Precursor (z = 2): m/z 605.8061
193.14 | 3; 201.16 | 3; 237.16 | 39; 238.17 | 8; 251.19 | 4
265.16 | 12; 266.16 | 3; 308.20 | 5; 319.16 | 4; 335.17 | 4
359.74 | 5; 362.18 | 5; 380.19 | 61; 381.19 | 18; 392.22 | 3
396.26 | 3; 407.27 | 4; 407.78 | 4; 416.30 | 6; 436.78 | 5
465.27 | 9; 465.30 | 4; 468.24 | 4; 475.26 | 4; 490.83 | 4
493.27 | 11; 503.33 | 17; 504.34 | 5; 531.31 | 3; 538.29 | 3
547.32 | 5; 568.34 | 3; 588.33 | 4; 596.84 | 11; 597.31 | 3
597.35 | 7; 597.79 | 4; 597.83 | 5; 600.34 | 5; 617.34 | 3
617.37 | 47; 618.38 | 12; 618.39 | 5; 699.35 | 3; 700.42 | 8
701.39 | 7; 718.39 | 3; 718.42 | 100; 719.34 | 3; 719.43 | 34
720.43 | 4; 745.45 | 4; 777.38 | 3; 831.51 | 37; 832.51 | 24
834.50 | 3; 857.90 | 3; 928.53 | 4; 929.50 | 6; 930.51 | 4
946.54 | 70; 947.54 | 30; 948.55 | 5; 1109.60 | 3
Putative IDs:
* TYDLTNSLQR | 99%
Mods: none
Elemental formula: C51H83N15O19
Precursor mass error: -1.1 ppm
Matched intensity: 76%
Bonds covered: 7 of 9
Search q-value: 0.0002
From protein: Phosphatidylinositol-3-phosphatase SAC1 (SAC1, P32368)
Protein positions: 129-138
Species: Saccharomyces cerevisiae
Observed mass: 1209.598 Da
Peaks accounted for: y6+ 718.42, y8+ 946.54, b3+ 380.19, y5+ 617.37, a2+ 237.16, y7+ 831.51, y8+ 13C 947.54, y7+ 13C 832.51, b3+ 13C 381.19, y4+ 503.33, b2+ 265.16, y5+ 13C 618.38, prec-H2O++ 596.84, b4+ 493.27, a4+ 465.27, y6-H2O+ 700.42, y8-NH3+ 929.50, y3+ 416.30, y4+ 13C 504.34, y6++ 359.74, y5-NH3+ 600.34, b3-H2O+ 362.18, b4-H2O+ 475.26, y8-NH3+ 13C 930.51, y8-H2O+ 928.53, y6+ 13C 719.34, b7-H2O+ 777.38, y9+ 1109.60

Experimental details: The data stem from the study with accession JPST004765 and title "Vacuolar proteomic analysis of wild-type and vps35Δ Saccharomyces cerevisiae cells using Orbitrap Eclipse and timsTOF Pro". The sample under study is from Saccharomyces cerevisiae. Sample conditions: strain: BY4741; material: isolated vacuoles; genotype: wild type; time: stationary phase. Proteolysis was carried out with trypsin. Fragment tolerance: 0.5 m/z.